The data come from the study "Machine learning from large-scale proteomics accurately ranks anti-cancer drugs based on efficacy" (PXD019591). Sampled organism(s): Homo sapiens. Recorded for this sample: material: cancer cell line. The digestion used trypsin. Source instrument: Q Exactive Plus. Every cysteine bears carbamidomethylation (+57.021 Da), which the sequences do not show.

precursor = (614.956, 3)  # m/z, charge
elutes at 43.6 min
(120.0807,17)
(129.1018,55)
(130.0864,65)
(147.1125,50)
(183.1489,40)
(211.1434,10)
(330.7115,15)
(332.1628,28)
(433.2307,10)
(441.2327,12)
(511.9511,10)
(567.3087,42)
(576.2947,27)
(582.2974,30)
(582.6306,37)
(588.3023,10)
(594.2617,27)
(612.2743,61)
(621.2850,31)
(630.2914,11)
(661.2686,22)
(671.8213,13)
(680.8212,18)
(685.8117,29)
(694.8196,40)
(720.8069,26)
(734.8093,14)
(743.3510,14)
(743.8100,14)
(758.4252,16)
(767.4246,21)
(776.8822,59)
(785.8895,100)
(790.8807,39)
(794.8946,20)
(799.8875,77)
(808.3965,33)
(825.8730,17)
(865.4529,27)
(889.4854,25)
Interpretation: EEQRS[Phospho]PFNDRFPLK
Posterior probability: 0.99
PTMs: phosphorylation on S5; Monoisotopic mass: 1841.8462 Da; Share of listed intensity explained: 56%; Measured neutral mass: 1841.846 Da; Residues whose order the peaks leave open: E1-S5, P6-F7, N8-D9, R10-F11, P12-L13
Peak annotations: b13-H3PO4++ = 799.8875 | y1-NH3 = 130.0864 | b5-H3PO4 = 612.2743 | y1-H2O = 129.1018 | y1 = 147.1125 | y9++ = 567.3087 | internal PL-CO = 183.1489 | b11-H3PO4++ = 694.8196 | precursor-H3PO4+++ 13C = 582.6306 | b10-H3PO4++ = 621.2850 | precursor-H3PO4+++ = 582.2974 | y7 = 889.4854 | b10-H2O++ = 661.2686 | Imm-F = 120.0807 | y6-NH3 = 758.4252 | y5++ = 330.7115 | b11-H2O++ = 734.8093 | b11++ = 743.8100 | b12-H3PO4++ = 743.3510 | internal PL = 211.1434